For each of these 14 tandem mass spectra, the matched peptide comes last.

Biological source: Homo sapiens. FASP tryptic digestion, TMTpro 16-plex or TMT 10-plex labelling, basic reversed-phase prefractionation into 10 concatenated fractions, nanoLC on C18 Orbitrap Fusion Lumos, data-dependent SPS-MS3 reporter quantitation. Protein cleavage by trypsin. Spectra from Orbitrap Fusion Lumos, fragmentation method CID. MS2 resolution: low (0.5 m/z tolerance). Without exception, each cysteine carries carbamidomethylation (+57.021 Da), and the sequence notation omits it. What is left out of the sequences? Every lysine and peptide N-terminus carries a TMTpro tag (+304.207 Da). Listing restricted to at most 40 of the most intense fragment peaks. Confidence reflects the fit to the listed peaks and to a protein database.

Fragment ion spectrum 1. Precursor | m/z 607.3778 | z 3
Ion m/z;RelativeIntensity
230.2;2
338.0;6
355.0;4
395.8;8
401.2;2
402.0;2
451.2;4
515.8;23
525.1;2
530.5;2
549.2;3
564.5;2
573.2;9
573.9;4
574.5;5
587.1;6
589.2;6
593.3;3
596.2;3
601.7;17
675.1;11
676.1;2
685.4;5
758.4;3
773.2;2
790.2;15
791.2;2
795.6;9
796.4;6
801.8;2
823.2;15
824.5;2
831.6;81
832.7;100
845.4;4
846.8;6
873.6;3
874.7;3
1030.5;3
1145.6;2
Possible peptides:
1. RVDDFKK [probable, 85%]
Modifications: only the fixed ones
Theoretical neutral mass: 1819.1138 Da
Explained intensity: 28%
Measured neutral mass: 1819.112 Da
Peak identities:
515.8  y3++
601.7  prec-H2O+++
790.2  b4
675.1  b3
573.2  y4++
395.8  b4++
338.0  b3++
685.4  b6++
451.2  y1
1030.5  y3
791.2  b4 isotope
1145.6  y4
676.1  b3 isotope

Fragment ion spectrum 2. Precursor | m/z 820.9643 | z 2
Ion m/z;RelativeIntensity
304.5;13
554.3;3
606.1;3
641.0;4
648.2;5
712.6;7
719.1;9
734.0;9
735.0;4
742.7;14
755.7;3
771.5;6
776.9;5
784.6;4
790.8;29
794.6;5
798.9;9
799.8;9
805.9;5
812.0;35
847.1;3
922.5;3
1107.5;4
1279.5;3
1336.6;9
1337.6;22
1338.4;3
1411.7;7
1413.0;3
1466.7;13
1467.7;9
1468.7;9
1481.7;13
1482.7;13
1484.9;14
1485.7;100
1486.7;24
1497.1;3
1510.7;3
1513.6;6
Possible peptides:
1. GKQANTEER [confident, 99%]
Modifications: only the fixed ones
Theoretical neutral mass: 1639.9139 Da
Explained intensity: 27%
Measured neutral mass: 1639.914 Da
Peak identities:
812.0  prec-H2O++
1337.6  b7
1466.7  b8
719.1  y6
1467.7  b8 isotope
734.0  b8++
648.2  y5
794.6  b2
1107.5  b5
554.3  b5++
922.5  b3
1279.5  y8

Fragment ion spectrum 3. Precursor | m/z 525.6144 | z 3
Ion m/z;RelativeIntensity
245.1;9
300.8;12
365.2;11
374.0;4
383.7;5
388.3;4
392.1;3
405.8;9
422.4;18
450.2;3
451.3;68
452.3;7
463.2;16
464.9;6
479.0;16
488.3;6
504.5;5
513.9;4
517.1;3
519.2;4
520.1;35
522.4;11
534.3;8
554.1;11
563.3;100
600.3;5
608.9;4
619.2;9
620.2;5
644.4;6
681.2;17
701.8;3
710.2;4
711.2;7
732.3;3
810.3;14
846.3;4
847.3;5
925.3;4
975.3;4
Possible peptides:
1. SAHENLMEAIR [confident, 99%]
Modifications: only the fixed ones
Theoretical neutral mass: 1573.8207 Da
Explained intensity: 23%
Measured neutral mass: 1573.821 Da
Peak identities:
422.4  b5++
463.2  b2
479.0  b6++
300.8  b3++
365.2  b4++
619.2  y5
644.4  b9++
600.3  b3
608.9  b8++
846.3  y7
975.3  y8
732.3  y6
392.1  b1

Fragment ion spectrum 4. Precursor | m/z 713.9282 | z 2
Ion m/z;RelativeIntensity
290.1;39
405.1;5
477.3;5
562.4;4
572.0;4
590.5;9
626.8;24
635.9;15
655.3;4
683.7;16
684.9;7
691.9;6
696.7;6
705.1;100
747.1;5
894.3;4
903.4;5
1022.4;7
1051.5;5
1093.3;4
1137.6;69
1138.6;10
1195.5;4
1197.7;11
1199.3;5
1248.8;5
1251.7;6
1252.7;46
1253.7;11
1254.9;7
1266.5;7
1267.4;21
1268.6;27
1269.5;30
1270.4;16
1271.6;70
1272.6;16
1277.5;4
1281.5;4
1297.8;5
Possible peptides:
1. ATLKDDR [confident, 98%]
Modifications: only the fixed ones
Theoretical neutral mass: 1425.8437 Da
Explained intensity: 50%
Measured neutral mass: 1425.842 Da
Peak identities:
705.1  prec-H2O++
1137.6  b5
1252.7  b6
290.1  y2
626.8  b6++
1253.7  b6 isotope
1138.6  b5 isotope
590.5  b3
1051.5  y6
477.3  b2
405.1  y3
562.4  a3

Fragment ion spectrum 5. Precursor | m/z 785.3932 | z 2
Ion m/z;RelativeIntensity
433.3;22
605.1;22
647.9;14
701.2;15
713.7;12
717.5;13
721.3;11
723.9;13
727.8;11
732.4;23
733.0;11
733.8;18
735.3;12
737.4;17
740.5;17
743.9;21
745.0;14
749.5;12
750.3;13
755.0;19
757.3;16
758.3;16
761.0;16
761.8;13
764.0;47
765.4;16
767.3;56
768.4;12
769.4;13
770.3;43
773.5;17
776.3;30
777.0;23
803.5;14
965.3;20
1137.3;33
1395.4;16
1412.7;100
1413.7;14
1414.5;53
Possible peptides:
1. QSQSTEASASNR [probable, 90%]
Modifications: only the fixed ones
Theoretical neutral mass: 1568.7715 Da
Explained intensity: 15%
Measured neutral mass: 1568.772 Da
Peak identities:
1137.3  y11
776.3  prec-H2O++
605.1  y6
965.3  b6
1395.4  b11
735.3  b4

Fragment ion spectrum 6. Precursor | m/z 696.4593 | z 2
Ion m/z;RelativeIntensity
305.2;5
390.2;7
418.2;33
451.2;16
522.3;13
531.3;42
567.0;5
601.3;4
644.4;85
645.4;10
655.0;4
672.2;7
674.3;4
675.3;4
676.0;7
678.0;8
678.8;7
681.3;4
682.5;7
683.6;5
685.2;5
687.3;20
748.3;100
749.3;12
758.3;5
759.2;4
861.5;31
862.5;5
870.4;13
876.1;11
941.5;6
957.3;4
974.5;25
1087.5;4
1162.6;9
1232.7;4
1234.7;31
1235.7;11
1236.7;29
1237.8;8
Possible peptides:
1. LILPEAK [probable, 95%]
Modifications: only the fixed ones
Theoretical neutral mass: 1390.9045 Da
Explained intensity: 68%
Measured neutral mass: 1390.904 Da
Peak identities:
748.3  y4
644.4  b3
531.3  b2
418.2  b1
861.5  y5
974.5  y6
687.3  prec-H2O++
451.2  y1
870.4  b5
522.3  y2
749.3  y4 isotope
645.4  b3 isotope
390.2  a1
941.5  b6
862.5  y5 isotope

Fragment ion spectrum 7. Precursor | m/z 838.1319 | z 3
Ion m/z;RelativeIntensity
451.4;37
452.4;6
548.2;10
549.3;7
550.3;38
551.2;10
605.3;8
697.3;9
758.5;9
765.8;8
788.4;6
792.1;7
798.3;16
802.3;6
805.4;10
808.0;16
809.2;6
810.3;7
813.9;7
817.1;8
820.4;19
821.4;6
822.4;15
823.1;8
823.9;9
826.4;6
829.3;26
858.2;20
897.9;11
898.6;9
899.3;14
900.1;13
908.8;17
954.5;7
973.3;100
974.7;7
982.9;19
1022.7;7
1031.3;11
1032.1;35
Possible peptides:
1. GPAVEALDSEQEIATFVK [probable, 90%]
Modifications: only the fixed ones
Theoretical neutral mass: 2511.3718 Da
Explained intensity: 57%
Measured neutral mass: 2511.374 Da
Peak identities:
973.3  b16-H2O++
550.3  y2
451.4  y1
829.3  b6
858.2  b14++
908.8  b15++
798.3  y4
822.4  b13++
899.3  b15-H2O++
1031.3  b17++
551.2  y2 isotope
697.3  y3
758.5  b5
765.8  b12++
452.4  y1 isotope

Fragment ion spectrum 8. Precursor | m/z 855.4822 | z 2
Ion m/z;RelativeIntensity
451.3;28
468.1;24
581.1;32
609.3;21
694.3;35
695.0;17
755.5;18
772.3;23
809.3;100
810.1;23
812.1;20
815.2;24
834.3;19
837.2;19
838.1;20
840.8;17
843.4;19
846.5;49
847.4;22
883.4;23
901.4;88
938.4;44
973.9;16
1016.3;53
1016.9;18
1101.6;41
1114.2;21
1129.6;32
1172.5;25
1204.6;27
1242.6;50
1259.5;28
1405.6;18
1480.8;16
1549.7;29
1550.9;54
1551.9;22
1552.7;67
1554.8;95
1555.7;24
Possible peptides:
1. YLLDEYASK [confident, 99%]
Modifications: only the fixed ones
Theoretical neutral mass: 1708.9533 Da
Explained intensity: 54%
Measured neutral mass: 1708.950 Da
Peak identities:
809.3  b4
901.4  y5
1016.3  y6
1242.6  y8
846.5  prec-H2O++
938.4  b5
1101.6  b6
694.3  b3
581.1  b2
1129.6  y7
451.3  y1 or y5++
1259.5  b8
1172.5  b7
468.1  b1
810.1  b4 isotope
772.3  y4
883.4  y5-H2O
609.3  y3

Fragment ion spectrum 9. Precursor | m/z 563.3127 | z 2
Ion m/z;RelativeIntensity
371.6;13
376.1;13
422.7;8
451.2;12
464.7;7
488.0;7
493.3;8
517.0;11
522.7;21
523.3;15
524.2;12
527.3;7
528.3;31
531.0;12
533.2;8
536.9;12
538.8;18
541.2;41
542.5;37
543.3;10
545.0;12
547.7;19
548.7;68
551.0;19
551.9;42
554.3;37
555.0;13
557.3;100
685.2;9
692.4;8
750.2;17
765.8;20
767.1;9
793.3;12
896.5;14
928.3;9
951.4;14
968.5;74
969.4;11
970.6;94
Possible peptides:
1. AGSTATSAR [probable, 90%]
Modifications: only the fixed ones
Theoretical neutral mass: 1124.6110 Da
Explained intensity: 12%
Measured neutral mass: 1124.611 Da
Peak identities:
554.3  prec-H2O++
750.2  y8
951.4  b8
376.1  b1
793.3  b6
692.4  b5
488.0  y5-NH3

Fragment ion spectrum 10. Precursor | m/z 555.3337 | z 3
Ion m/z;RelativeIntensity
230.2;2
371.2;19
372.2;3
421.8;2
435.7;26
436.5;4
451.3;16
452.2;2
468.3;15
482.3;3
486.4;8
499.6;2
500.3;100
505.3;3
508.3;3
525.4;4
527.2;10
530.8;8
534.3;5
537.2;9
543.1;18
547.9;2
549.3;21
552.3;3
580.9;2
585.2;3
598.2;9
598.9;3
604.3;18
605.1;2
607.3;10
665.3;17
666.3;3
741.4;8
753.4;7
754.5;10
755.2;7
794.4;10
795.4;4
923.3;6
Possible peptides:
1. SIVHEEITK [confident, 99%]
Modifications: only the fixed ones
Theoretical neutral mass: 1662.9802 Da
Explained intensity: 72%
Measured neutral mass: 1662.979 Da
Peak identities:
500.3  b6++
435.7  b5++
549.3  prec-H2O+++
371.2  b4++
604.3  b3
665.3  y3
451.3  y1
607.3  b8++
794.4  y4
598.2  b8-H2O++
741.4  b4
530.8  y6++
923.3  y5
534.3  y2-H2O
795.4  y4 isotope
666.3  y3 isotope
505.3  b2
552.3  y2
605.1  b3 isotope
452.2  y1 isotope
547.9  b7-H2O++

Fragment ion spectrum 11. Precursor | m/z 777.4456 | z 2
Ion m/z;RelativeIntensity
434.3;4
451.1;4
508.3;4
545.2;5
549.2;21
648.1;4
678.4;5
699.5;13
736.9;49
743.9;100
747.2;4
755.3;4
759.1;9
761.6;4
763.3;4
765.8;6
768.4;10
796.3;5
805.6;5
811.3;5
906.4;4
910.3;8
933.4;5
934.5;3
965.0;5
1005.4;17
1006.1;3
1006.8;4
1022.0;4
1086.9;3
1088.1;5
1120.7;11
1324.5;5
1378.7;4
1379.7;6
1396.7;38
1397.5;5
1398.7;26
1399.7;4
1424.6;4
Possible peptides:
1. EDVYVVGTVLR [confident, 99%]
Modifications: only the fixed ones
Theoretical neutral mass: 1552.8785 Da
Explained intensity: 22%
Measured neutral mass: 1552.877 Da
Peak identities:
549.2  b2
1005.4  y9
1120.7  y10
768.4  prec-H2O++
910.3  b5
1379.7  b10
545.2  y5
811.3  b4
434.3  b1
906.4  y8
648.1  b3

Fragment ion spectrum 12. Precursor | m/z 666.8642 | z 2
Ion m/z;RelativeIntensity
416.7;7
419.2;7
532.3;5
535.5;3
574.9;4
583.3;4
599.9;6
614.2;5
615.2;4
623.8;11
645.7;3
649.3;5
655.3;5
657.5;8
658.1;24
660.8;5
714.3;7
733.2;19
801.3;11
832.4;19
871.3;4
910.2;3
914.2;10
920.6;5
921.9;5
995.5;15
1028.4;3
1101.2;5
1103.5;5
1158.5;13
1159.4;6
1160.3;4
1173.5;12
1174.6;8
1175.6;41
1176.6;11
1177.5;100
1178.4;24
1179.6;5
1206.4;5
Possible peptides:
1. NISNVYYR [confident, 99%]
Modifications: only the fixed ones
Theoretical neutral mass: 1331.7158 Da
Explained intensity: 26%
Measured neutral mass: 1331.714 Da
Peak identities:
658.1  prec-H2O++
832.4  b5
995.5  b6
1158.5  b7
801.3  y6
914.2  y7
419.2  b1
714.3  y5
1159.4  b7 isotope
532.3  b2

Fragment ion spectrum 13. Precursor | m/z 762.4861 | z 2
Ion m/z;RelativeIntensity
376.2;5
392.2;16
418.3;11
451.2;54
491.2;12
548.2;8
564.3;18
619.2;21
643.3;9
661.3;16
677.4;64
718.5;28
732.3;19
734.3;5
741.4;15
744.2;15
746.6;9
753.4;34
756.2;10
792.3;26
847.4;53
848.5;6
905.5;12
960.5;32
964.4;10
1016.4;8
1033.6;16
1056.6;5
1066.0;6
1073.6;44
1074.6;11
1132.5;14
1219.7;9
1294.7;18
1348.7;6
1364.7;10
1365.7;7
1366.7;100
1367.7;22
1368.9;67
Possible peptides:
1. SVQIDLLK [confident, 99%]
Modifications: only the fixed ones
Theoretical neutral mass: 1522.9580 Da
Explained intensity: 54%
Measured neutral mass: 1522.958 Da
Peak identities:
677.4  y3
451.2  y1
847.4  b5
1073.6  b7
753.4  prec-H2O++
960.5  b6
792.3  y4
619.2  b3
732.3  b4
564.3  y2
392.2  b1
1033.6  y6
1132.5  y7
491.2  b2
905.5  y5
1074.6  b7 isotope
848.5  b5 isotope
1056.6  b7-NH3

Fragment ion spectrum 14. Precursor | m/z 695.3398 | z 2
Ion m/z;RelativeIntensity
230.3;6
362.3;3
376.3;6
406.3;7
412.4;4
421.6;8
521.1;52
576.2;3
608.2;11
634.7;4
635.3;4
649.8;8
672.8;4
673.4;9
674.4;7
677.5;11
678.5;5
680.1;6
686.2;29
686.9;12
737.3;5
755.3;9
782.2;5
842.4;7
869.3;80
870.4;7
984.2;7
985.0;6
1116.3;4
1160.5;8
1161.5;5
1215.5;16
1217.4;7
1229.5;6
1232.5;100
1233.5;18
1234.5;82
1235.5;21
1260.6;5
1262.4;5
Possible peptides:
1. TDSFSCNVR [confident, 99%]
Modifications: only the fixed ones
Theoretical neutral mass: 1388.6679 Da
Explained intensity: 39%
Measured neutral mass: 1388.665 Da
Peak identities:
869.3  y7
521.1  b2
686.2  prec-H2O++
1215.5  b8
608.2  b3
755.3  b4
870.4  y7 isotope
842.4  b5
406.3  b1
737.3  b4-H2O
782.2  y6
1116.3  b7
635.3  y5